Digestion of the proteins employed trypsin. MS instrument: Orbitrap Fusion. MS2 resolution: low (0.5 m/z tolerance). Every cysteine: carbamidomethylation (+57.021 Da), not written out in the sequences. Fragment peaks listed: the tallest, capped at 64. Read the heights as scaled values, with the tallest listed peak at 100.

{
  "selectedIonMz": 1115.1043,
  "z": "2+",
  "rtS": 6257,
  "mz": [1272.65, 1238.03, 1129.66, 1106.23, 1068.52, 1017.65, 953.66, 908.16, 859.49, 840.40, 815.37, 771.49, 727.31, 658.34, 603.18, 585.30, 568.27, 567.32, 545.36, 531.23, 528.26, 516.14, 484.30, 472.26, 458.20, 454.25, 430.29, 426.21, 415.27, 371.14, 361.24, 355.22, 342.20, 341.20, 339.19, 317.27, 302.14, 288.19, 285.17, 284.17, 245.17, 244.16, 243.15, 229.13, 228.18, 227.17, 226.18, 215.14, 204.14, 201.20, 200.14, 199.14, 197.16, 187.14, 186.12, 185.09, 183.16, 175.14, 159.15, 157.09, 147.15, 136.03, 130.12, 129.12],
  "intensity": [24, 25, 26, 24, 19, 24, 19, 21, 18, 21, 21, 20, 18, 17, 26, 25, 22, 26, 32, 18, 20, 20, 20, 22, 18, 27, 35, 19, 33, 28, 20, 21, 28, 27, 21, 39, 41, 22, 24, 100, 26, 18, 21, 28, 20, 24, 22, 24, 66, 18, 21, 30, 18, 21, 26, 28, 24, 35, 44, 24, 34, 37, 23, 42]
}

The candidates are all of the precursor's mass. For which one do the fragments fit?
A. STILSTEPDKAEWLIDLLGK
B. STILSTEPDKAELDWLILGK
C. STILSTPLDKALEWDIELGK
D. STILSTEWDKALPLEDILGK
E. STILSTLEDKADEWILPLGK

A
Matched fragment ions of the b and y series: 12 for A, 9 for B, 7 for C, 10 for D and 7 for E.

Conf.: near certain, 99%
Peaks accounted for: y1-H2O+ (129.12); y1+ (147.15); Imm-W (159.15); y2+ (204.14); b3-H2O+ (284.17); b3+ (302.14); y3+ (317.27); b4+ (415.27); y4+ (430.29); b5-H2O+ (484.30); y5+ (545.36); b6-H2O+ (585.30); y6+ (658.34); y7+ (771.49); y16++ (908.16); precursor-H2O++ (1106.23); b12+ (1272.65)